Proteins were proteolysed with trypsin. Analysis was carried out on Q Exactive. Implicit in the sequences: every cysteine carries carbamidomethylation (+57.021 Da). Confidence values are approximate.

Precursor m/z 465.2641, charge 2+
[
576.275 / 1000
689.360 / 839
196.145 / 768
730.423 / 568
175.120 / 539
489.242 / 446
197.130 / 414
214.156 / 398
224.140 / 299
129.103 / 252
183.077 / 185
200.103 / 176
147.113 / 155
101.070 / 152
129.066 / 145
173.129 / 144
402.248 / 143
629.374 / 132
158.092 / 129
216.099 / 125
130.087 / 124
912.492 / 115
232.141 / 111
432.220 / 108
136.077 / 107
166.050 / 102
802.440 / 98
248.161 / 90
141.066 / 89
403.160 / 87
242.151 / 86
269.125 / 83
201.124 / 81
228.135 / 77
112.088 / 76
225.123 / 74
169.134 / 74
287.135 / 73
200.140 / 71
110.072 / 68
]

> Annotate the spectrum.
175.12 [y1+], 402.25 [y3+], 629.37 [y5+], 730.42 [y6+], 200.10 [b2+], 158.09 [y1-NH3+], 183.08 [b2-NH3+], 101.07 [Q immonium], 112.09 [R-NH3 immonium]

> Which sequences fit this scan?
AQTNINIR
Estimated probability: 0.95
Probable co-eluting peptide: QLLSGGAER [z=2] - 242.15 [b2+], 432.22 [y4+], 489.24 [y5+], 576.28 [y6+], 689.36 [y7+], 802.44 [y8+]